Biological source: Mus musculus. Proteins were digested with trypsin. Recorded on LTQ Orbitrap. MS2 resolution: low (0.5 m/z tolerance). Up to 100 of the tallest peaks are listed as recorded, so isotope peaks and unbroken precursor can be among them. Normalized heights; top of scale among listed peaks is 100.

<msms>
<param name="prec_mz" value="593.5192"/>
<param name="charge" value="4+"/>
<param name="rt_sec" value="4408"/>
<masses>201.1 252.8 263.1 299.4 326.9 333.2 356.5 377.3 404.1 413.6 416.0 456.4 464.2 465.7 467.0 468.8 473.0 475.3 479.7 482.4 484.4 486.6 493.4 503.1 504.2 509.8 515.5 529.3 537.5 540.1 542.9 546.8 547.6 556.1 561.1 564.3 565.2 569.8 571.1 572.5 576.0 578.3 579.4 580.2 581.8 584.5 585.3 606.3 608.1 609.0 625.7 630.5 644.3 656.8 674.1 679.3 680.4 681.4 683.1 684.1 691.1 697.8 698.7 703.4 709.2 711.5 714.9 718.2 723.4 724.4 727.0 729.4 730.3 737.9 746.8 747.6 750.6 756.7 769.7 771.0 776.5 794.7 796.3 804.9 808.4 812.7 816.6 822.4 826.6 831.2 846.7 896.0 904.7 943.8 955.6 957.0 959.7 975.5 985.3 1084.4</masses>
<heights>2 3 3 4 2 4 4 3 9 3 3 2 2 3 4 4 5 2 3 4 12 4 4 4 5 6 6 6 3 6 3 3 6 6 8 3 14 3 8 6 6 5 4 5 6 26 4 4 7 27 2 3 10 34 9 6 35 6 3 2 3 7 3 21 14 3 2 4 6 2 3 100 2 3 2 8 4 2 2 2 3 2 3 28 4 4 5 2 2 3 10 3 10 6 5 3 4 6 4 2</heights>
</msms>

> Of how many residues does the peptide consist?
Residue count: 20.

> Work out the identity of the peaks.
565.2,y9^2+
609.0,y10^2+
644.3,y11^2+
709.2,y12^2+
656.8,y16^3+
680.4,y17^3+
729.4,y18^3+
333.2,b3
404.1,b4
564.3,b5
1084.4,b9
904.7,y15^2+ or b16-H2O^2+

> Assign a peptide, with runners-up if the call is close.
  NAFAC(+57.02)FDEEASGFIHEDHLR(+6.02) (99%)

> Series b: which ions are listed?
b3, b4, b5 and b9.